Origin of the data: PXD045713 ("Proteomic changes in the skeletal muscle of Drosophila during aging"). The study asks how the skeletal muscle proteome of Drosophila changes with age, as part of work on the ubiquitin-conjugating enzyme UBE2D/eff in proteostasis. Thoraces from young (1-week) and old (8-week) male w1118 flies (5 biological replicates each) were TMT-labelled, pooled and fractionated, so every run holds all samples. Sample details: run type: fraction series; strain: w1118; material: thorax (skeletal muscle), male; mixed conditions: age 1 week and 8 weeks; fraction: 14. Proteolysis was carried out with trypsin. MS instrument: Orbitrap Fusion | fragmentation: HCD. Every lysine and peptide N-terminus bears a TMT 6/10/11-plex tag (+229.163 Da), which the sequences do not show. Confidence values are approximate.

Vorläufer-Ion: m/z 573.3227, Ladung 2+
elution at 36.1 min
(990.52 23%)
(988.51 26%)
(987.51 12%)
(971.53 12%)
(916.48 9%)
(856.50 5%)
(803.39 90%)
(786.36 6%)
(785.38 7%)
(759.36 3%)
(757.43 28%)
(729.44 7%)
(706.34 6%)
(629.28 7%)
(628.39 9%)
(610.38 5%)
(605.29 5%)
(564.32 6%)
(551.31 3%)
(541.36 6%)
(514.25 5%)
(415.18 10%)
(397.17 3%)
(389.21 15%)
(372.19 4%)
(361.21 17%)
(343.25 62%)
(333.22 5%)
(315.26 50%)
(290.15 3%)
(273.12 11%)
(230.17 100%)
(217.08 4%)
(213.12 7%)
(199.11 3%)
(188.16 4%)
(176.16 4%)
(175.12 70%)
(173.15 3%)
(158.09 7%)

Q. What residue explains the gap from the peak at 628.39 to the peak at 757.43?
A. A residue mass of 129.04, that of glutamate (E), matches the observed gap of 129.04.

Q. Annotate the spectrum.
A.
175.12: y1
290.15: y2
389.21: y3
605.29: y5
706.34: y6
803.39: y7
343.25: b1
541.36: b3
628.39: b4
757.43: b5
856.50: b6
971.53: b7
158.09: y1-NH3
273.12: y2-NH3
372.19: y3-NH3
785.38: y7-H2O
786.36: y7-NH3
610.38: b4-H2O
315.26: a1
729.44: a5
564.32: precursor-H2O++
199.11: internal PT
217.08: internal SE
415.18: internal PTSE
514.25: internal PTSEV
629.28: internal PTSEVD
230.17: intact tag

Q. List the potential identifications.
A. LPTSEVDR
Confidence: almost certain

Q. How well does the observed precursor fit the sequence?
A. That is an error of +1.5 ppm, since the calculated m/z is 573.3218.

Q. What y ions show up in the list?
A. y1, y2, y3, y5, y6 and y7.

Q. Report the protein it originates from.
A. SD07787p (Mipep, Q8T8Q1), residues 154 to 161.

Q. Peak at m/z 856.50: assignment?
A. The peak at m/z 856.50 belongs to b6, i.e. the first 6 residues (LPTSEV), charge 1+.